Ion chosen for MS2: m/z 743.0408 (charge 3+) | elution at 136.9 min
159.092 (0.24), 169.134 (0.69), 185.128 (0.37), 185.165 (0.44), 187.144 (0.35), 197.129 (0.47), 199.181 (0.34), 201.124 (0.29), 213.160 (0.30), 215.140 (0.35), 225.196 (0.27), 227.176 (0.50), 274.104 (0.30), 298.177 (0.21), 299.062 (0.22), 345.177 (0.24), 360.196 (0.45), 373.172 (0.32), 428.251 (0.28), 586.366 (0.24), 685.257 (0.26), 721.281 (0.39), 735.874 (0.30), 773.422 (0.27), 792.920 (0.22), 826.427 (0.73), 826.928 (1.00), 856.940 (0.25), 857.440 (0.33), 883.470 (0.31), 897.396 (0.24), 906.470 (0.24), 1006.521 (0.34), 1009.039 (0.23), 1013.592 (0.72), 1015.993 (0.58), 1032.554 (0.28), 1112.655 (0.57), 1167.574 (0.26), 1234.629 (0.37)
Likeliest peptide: unassigned

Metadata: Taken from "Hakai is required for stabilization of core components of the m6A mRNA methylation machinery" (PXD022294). Organism(s): Drosophila melanogaster. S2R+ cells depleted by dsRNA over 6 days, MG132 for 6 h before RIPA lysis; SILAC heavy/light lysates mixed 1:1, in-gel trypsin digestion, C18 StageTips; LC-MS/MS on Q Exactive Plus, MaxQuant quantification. The sample: strain: S2R+; material: cells; silac mix: Hakai knockdown (heavy) vs lacZ control knockdown (light), forward. The digest was prepared with trypsin. The instrument was Q Exactive Plus, and the fragmentation method was HCD.